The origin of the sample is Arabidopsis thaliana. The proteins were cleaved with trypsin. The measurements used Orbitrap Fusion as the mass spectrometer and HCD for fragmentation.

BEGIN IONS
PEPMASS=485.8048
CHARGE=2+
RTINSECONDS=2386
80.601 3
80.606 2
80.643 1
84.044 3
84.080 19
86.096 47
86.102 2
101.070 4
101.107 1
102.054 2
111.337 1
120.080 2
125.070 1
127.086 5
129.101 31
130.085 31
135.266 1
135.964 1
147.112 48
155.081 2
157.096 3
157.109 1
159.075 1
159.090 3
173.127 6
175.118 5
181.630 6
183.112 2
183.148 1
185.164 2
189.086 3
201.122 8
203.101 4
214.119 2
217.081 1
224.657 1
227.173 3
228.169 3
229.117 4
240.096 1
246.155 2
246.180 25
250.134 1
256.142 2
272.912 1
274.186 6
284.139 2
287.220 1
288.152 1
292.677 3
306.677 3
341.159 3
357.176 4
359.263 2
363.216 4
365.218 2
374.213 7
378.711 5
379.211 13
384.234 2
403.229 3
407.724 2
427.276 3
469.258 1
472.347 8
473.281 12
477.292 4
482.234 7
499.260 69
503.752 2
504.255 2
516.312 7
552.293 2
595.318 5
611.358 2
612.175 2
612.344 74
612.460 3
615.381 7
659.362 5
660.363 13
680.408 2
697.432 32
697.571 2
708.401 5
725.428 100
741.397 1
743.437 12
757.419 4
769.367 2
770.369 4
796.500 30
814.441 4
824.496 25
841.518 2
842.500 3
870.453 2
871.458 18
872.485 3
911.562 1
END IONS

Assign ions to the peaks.
147.112	y1
246.180	y2
359.263	y3
472.347	y4
384.234	b3
499.260	b4
250.134	b4^2
612.344	b5
306.677	b5^2
725.428	b6
363.216	b6^2
824.496	b7
129.101	y1-18
130.085	y1-17
228.169	y2-18
482.234	b4-17
595.318	b5-17
708.401	b6-17
697.432	a6
796.500	a7
477.292	prec-17^2
201.122	int(DL-28)
227.173	int(LL)
229.117	int(DL)
84.080	imm(K-17)
86.096	imm(L/I)
101.107	imm(K)

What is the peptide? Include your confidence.
RLNDLLVK
Assignment confidence: 90%
Could also be: nothing close

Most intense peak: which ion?
m/z 725.428 is labelled b6, which refers to the first 6 residues (RLNDLL), charge 1+.